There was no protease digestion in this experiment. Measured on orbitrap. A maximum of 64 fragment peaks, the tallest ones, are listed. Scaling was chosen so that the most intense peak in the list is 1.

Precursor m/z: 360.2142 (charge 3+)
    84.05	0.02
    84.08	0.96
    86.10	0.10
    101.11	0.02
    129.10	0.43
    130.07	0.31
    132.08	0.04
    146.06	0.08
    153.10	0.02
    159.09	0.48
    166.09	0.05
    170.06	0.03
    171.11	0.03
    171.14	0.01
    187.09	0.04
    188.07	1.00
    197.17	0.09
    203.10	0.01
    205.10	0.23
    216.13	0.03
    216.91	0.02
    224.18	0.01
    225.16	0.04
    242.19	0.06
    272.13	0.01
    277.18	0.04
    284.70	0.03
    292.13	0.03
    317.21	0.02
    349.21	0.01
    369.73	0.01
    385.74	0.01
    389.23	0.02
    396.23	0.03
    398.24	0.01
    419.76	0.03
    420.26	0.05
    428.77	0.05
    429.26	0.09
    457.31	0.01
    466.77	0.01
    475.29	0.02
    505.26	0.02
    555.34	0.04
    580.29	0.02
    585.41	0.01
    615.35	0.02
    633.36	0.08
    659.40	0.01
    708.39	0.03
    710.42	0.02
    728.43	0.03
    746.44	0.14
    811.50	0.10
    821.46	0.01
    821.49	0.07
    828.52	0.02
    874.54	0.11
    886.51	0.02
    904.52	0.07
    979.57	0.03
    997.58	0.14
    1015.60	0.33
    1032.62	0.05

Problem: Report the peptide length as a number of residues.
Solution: Residue count: 9.

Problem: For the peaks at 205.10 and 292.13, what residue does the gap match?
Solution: Measured gap 87.03 versus residue mass 87.03: a match to serine (S).

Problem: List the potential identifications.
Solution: KLKSKTTSW (confident)

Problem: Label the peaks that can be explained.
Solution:
- 205.10: y1 +W
- 292.13: y2 +S
- 242.19: b2 +KL
- 457.31: b4 +KS
- 585.41: b5 +K
- 874.54: b8 +TTS
- 187.09: y1-H2O
- 224.18: b2-H2O
- 225.16: b2-NH3
- 284.70: b5-NH3 2+
- 385.74: b7-NH3 2+
- 428.77: b8-H2O 2+
- 429.26: b8-NH3 2+
- 101.11: a1
- 84.08: imm K-NH3
- 86.10: imm L/I
- 159.09: imm W